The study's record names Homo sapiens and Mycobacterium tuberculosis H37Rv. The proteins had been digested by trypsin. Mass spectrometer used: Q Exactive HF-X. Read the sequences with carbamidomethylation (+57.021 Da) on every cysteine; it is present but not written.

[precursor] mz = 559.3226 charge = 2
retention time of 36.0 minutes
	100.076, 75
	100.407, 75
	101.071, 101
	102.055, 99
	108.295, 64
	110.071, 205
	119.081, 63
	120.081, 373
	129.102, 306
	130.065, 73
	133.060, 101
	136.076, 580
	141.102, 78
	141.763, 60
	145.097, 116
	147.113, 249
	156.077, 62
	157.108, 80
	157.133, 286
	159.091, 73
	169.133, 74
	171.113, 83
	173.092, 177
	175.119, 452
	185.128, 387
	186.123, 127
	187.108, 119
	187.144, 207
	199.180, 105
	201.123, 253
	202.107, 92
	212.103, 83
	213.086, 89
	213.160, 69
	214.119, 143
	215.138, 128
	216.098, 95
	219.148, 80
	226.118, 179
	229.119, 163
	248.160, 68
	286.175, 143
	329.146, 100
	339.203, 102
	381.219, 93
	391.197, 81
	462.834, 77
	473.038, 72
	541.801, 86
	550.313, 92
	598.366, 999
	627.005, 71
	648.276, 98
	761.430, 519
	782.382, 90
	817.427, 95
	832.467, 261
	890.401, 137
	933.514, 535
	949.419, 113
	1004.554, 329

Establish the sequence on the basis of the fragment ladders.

The precursor ion at m/z 559.3226 carries charge 2+, so its neutral mass is 1116.631 Da.

The y-ion series, read from the C-terminus, with a start of 19.018 (water plus a proton):
y1 175.119: +156.101 = R
y(n) 598.366: +423.247 = an unassigned stretch
y(n) 761.430: +163.064 = Y
y(n) 832.467: +71.037 = A
y(n) 933.514: +101.047 = T
y(n) 1004.554: +71.040 = A
Spacing between the final y ion and MH+: 113.08 = L/I

The b ions, taken from the N-terminus, build up from a proton (1.007):
b2 185.128: +184.121 = perhaps A + L/I (order unknown)
b3 286.175: +101.047 = T

What the steps support is LATAY<gap 423.247>R; they leave the rest open. Leu and Ile weigh the same, so both are written L.

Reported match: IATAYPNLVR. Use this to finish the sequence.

423.247 = PNLV (calculated 423.248)
Total: 1116.629 Da calculated, 1116.631 Da from the precursor.

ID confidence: 99%
Annotation:
mz,ion
136.076,imm(Y)
145.097,internal-AT-CO
157.108,y1-H2O
157.133,a2
173.092,internal-AT
175.119,y1
185.128,b2
212.103,internal-PN
213.160,internal-LV
286.175,b3
339.203,b4-H2O
381.219,y6(2+)
550.313,precursor-H2O(2+)
598.366,y5
761.430,y6
832.467,y7
933.514,y8
1004.554,y9